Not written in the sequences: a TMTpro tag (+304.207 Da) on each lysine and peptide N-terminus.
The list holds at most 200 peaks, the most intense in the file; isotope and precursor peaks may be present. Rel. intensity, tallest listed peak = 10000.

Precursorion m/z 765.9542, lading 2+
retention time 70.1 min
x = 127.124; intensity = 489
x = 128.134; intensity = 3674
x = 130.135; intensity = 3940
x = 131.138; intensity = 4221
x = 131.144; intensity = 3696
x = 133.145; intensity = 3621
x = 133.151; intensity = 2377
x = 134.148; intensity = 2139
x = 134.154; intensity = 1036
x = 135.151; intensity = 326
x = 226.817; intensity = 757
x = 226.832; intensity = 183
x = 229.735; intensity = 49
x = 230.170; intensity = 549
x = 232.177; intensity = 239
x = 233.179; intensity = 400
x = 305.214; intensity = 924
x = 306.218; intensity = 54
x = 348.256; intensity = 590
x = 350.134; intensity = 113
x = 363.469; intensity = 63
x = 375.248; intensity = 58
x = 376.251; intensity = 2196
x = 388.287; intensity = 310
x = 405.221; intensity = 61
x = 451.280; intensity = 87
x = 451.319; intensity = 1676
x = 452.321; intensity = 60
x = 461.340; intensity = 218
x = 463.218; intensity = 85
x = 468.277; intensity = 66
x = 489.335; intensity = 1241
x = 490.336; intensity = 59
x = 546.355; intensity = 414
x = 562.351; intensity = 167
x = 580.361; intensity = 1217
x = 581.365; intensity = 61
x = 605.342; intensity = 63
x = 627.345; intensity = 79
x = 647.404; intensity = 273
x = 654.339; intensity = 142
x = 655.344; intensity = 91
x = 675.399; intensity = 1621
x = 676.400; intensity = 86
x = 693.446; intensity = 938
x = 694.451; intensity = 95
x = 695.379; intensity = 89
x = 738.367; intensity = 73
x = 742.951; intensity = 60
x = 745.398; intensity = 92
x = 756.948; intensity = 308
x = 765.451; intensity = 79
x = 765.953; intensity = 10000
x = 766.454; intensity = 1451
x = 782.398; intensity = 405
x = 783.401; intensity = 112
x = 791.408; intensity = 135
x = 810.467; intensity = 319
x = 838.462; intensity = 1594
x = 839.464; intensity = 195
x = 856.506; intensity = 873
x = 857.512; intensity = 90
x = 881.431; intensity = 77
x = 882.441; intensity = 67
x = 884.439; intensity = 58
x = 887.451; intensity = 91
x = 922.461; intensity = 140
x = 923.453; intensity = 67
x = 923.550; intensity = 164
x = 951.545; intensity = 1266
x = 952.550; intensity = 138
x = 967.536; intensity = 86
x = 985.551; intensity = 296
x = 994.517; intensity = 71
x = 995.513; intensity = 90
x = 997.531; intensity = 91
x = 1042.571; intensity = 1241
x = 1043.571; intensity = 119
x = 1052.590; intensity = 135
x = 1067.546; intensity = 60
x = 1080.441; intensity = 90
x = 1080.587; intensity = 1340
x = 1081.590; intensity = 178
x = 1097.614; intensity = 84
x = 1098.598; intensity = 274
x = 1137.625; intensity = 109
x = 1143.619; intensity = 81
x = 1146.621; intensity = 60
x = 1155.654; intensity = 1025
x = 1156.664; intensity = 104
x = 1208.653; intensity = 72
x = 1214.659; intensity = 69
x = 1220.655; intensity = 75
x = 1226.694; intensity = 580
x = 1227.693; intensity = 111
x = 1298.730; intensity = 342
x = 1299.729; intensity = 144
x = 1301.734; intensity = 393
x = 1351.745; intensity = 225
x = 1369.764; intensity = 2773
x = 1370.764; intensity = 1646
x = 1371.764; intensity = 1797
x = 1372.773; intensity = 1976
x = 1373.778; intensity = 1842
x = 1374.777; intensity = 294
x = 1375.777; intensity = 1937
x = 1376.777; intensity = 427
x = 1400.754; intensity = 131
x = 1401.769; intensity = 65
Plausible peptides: {"ALGEYLEK": "99%"}
PTMs: only the fixed ones | Precursor error: -0.8 ppm | Intensity explained: 74% | Backbone bonds with an ion: 7 of 7 | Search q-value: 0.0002 | From protein: Uncharacterized protein (AZI86_10540, A0A150WLD9) | Protein positions: 550-557 | Protein's organism: Bdellovibrio bacteriovorus | Order not shown by the fragments: none
Fragment annotation:
  127.124 tag reporter
  128.134 tag reporter
  130.135 tag reporter
  131.138 tag reporter
  131.144 tag reporter
  133.145 tag reporter
  133.151 tag reporter
  134.148 tag reporter
  134.154 tag reporter
  135.151 tag reporter
  305.214 cleaved tag
  306.218 cleaved tag+i
  348.256 a1
  350.134 internal-GEY
  376.251 b1
  451.319 y1
  452.321 y1+i
  461.340 a2
  463.218 internal-LGEY
  489.335 b2
  490.336 b2+i
  546.355 b3
  562.351 y2-18
  580.361 y2
  581.365 y2+i
  647.404 a4
  675.399 b4
  676.400 b4+i
  693.446 y3
  694.451 y3+i
  756.948 precursor-18^2
  765.953 precursor^2
  766.454 precursor^2+i
  810.467 a5
  838.462 b5
  839.464 b5+i
  856.506 y4
  857.512 y4+i
  923.550 a6
  951.545 b6
  952.550 b6+i
  967.536 y5-18
  985.551 y5
  1042.571 y6
  1043.571 y6+i
  1052.590 a7
  1080.587 b7
  1081.590 b7+i
  1155.654 y7
  1156.664 y7+i

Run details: The protease here was trypsin. Instrument used: Orbitrap Fusion Lumos.